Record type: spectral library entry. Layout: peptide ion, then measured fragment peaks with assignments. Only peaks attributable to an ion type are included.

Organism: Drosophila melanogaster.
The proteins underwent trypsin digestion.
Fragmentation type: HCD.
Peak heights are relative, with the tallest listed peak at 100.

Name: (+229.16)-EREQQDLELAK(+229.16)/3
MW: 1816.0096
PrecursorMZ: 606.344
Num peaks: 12
112.087 6 immonium R-NH3
230.170 100 cleaved tag
376.276 31 y1+
447.315 20 y2+
508.256 42 b6++
560.397 15 y3+
629.319 22 b8++
689.443 10 y4+
755.391 6 b4-NH3+
802.528 8 y5+
998.480 9 b6-NH3+
1015.506 7 b6+
ID confidence: high, 99%

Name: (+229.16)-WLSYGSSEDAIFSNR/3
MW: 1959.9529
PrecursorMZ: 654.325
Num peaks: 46
102.055 13 immonium E
112.087 12 immonium R-NH3
120.081 45 immonium F
136.076 100 immonium Y
145.061 8 int. GS
157.134 11 int. AI-CO
158.092 21 y1-NH3+
159.077 7 int. DA-CO
159.092 10 immonium W
175.119 57 y1+
185.129 6 int. AI
187.071 9 int. DA
189.087 16 int. SE-CO
199.071 10 int. SE-H2O
202.082 11 int. SN
207.113 6 int. FS-CO
217.082 24 int. SE
227.066 8 int. ED-H2O
230.170 79 cleaved tag
235.108 9 int. FS
245.077 11 int. ED
272.135 20 y2-NH3+
289.162 8 y2+
314.098 6 int. SED-H2O
316.114 7 int. EDA
332.109 12 int. SED
359.167 13 y3-NH3+
376.194 25 y3+
388.254 21 a1+
416.249 68 b1+
501.339 14 a2+
506.237 8 y4-NH3+
523.263 57 y4+
529.334 56 b2+
588.372 10 a3+
598.355 40 b3-H2O+
616.366 71 b3+
636.347 19 y5+
707.383 19 y6+
751.434 9 a4+
761.417 8 b4-H2O+
779.429 13 b4+
822.410 14 y7+
836.452 19 b5+
923.483 6 b6+
1254.589 7 b9+
ID confidence: high, 99%

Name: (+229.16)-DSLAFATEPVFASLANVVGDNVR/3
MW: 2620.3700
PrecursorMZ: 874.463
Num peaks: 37
120.081 100 immonium F
158.093 10 y1-NH3+
169.134 50 int. PV-CO
175.119 35 y1+
186.088 7 int. AN
191.119 8 int. AF-CO
197.129 41 int. PV
199.108 14 int. EP-CO
213.088 7 int. TE-H2O
219.114 12 int. AF
227.103 10 int. EP
230.171 26 cleaved tag
231.098 9 int. TE
257.162 7 y2-NH3+
344.197 14 int. PVF
388.231 21 y3+
415.236 9 int. PVFA
432.230 10 b2+
545.314 29 b3+
560.280 25 y5+
616.352 97 b4+
659.348 33 y6+
763.421 42 b5+
834.459 46 b6+
872.460 22 y8+
917.496 24 b7-H2O+
935.507 13 b7+
943.495 34 y9+
1036.550 11 a8+
1046.541 16 b8-H2O+
1056.582 14 y10+
1064.551 65 b8+
1143.612 20 y11+
1214.656 13 y12+
1260.665 11 b10+
1361.723 14 y13+
1557.846 11 y15+
ID confidence: high, 99%